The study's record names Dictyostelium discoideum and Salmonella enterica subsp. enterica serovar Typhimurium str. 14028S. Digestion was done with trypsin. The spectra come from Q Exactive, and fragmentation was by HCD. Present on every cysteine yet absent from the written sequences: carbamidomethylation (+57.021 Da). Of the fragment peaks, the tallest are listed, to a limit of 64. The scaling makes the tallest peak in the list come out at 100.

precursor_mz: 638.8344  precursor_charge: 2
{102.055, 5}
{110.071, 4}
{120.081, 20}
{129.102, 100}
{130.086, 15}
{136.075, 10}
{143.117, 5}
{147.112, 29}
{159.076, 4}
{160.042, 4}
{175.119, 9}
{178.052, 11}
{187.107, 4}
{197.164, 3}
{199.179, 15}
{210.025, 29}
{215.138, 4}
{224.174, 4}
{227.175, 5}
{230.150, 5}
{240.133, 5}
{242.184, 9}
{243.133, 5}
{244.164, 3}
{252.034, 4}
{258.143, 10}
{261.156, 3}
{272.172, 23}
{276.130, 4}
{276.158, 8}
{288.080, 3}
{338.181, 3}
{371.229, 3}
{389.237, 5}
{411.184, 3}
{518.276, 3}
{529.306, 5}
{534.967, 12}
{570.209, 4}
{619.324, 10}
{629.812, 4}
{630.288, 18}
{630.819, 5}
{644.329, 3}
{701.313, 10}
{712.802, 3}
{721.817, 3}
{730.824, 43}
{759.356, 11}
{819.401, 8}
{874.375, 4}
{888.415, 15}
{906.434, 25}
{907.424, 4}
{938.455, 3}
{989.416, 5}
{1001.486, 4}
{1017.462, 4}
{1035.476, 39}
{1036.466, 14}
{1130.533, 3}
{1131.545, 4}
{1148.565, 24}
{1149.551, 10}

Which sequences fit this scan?
KLESAETELEK
Estimated confidence: confident

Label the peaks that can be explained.
102.055  Imm-E
129.102  y1-H2O
130.086  y1-NH3
147.112  y1
224.174  b2-H2O
242.184  b2
258.143  y2-H2O
276.158  y2
371.229  b3
389.237  y3
518.276  y4
529.306  b5
619.324  y5
819.401  y7
888.415  b8
906.434  y8
1017.462  y9-H2O
1035.476  y9
1130.533  b10
1131.545  y10-NH3
1148.565  y10

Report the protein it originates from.
Lamin-like protein (lmnB, Q54HI5, Dictyostelium discoideum), residues 149 to 159.